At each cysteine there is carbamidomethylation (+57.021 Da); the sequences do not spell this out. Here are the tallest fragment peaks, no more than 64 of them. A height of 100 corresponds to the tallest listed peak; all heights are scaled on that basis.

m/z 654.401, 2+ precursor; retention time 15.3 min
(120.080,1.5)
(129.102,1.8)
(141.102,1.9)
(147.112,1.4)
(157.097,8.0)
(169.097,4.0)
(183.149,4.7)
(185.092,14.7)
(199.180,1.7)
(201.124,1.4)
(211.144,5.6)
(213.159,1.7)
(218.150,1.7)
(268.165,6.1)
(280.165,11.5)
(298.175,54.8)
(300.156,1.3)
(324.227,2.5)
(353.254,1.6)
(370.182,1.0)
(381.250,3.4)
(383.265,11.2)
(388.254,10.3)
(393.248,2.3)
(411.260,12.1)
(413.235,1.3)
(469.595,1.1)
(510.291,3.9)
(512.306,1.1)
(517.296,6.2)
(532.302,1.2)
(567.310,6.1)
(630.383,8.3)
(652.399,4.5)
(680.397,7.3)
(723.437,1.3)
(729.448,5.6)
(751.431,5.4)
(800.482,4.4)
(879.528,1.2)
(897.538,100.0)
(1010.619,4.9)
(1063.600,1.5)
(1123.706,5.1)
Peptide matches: {"SPLLPAVLEGLAK": "secure, 99%"}
Modified residues: none; Molecular formula: C61H106N14O17; Theoretical neutral mass: 1306.7860 Da; Share of listed intensity explained: 91%; Bond coverage: 10 of 12; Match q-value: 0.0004; Order taken from the database: S1-P2, G10-L11
Peak assignments:
129.102 → y1-H2O
141.102 → int(PA-CO)
147.112 → y1
157.097 → a2
169.097 → int(PA)
183.149 → int(PL-CO)
185.092 → b2
201.124 → y2-NH3
211.144 → int(PL)
213.159 → int(VL)
218.150 → y2
268.165 → int(PAV)
280.165 → b3-H2O
298.175 → b3
300.156 → int(LEG)
324.227 → int(PLL)
381.250 → int(LPAV)
383.265 → a4
388.254 → y4
393.248 → b4-H2O
411.260 → b4
413.235 → int(AVLE)
510.291 → int(PAVLE)
517.296 → y5
567.310 → int(PAVLEG)
630.383 → y6
729.448 → y7
800.482 → y8
879.528 → y9-H2O
897.538 → y9
1010.619 → y10
1123.706 → y11

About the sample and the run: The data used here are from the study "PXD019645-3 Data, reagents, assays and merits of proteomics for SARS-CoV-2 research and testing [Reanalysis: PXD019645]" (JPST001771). Conditions of this sample: material: cells. Proteins were digested with trypsin. Instrument for these spectra: Orbitrap Fusion Lumos.